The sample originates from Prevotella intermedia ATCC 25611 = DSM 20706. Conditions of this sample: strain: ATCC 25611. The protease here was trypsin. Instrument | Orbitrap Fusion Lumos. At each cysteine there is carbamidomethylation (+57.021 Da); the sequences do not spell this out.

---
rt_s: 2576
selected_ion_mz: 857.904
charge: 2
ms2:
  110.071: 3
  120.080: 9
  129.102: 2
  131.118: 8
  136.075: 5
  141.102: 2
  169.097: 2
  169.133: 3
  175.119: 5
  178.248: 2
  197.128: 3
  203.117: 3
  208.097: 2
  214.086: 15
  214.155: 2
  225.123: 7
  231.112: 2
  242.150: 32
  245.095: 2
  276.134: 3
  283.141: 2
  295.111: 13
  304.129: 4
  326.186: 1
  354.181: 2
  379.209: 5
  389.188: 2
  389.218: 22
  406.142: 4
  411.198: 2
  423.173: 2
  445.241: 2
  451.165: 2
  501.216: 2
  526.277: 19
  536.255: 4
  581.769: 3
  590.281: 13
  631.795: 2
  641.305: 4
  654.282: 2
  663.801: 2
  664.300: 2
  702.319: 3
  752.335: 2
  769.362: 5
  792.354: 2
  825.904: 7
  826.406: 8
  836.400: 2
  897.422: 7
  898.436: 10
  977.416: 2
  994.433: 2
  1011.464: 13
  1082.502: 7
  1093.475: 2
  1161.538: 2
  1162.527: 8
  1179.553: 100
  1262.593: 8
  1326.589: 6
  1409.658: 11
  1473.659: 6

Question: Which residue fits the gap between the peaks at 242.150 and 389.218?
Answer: The difference is 147.068, which corresponds to phenylalanine (F), residue mass 147.068.

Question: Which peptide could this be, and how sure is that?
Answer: {"LQFM[+15.9949]PANQQDFGFR": "99%"}

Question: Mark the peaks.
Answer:
imm. F 120.080
int(PA-28) 141.102
int(PA) 169.097
y1 175.119
a2 214.155
b2-17 225.123
b2 242.150
int(M[+15.9949]P) 245.095
int(QF) 276.134
int(PAN) 283.141
int(FM[+15.9949]) 295.111
y3 379.209
b3 389.218
int(PANQ) 411.198
int(QFM[+15.9949]) 423.173
y4 526.277
b4 536.255
y10-17^2 581.769
y10^2 590.281
y11-64^2 631.795
y5 641.305
int(PANQQD) 654.282
y11^2 663.801
y11^2 iso1 664.300
y6-17 752.335
y6 769.362
y13-18^2 792.354
p-64^2 825.904
p-64^2 iso1 826.406
y7 897.422
y8-17 994.433
y8 1011.464
y9 1082.502
y10-18 1161.538
y10-17 1162.527
y10 1179.553
y11-64 1262.593
y11 1326.589
y12-64 1409.658
y12 1473.659

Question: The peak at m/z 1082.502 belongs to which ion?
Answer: Peak at m/z 1082.502, assigned y9: the last 9 residues (ANQQDFGFR), charge 1+.

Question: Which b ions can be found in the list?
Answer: b2, b3 and b4.

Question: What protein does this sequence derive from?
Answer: Carboxypeptidase-like regulatory domain-containing protein (PIOMA14_II_0683, A0A0S3UP14), residues 298 to 311 (shared; other genes: 13).